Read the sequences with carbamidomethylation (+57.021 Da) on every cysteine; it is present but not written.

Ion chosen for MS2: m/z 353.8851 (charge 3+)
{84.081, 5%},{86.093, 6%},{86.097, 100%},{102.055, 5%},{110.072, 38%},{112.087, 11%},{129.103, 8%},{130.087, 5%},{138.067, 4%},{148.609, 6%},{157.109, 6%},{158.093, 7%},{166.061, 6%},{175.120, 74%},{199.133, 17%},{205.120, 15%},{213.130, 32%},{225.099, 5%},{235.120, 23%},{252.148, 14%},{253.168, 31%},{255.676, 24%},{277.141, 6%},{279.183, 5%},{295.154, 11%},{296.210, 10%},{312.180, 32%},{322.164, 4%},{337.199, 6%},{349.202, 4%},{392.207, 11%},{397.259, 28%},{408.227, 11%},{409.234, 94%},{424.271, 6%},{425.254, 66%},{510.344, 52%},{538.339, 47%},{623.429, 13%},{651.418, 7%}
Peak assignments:
- 175.120: y1
- 312.180: y2
- 409.234: y3
- 205.120: y3^2
- 296.210: b2
- 148.609: b2^2
- 425.254: b3
- 213.130: b3^2
- 538.339: b4
- 651.418: b5
- 157.109: y1-18
- 158.093: y1-17
- 295.154: y2-17
- 392.207: y3-17
- 279.183: b2-17
- 408.227: b3-17
- 397.259: a3
- 510.344: a4
- 623.429: a5
- 235.120: int. PH
- 86.097: immonium L/I
- 102.055: immonium E
- 110.072: immonium H
- 112.087: immonium R-17
Proposed peptide: (+26.02)-IRELLPHR [90%]
Modifications: an acetaldehyde adduct on the N-terminus
Observed mass: 1058.633 Da
Order not shown by the fragments: I1-R2

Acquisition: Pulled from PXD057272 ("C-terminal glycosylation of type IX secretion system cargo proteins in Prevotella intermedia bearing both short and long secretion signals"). The sample was sourced from Prevotella intermedia ATCC 25611 = DSM 20706. Recorded for this sample: strain: ATCC 25611; medium: brain-heart infusion and tryptic soy broth with hemin, vitamin K and cysteine; time: 24 h growth. Enzymatic digestion was performed using trypsin. The mass spectrometer used for acquisition was Orbitrap Fusion Lumos.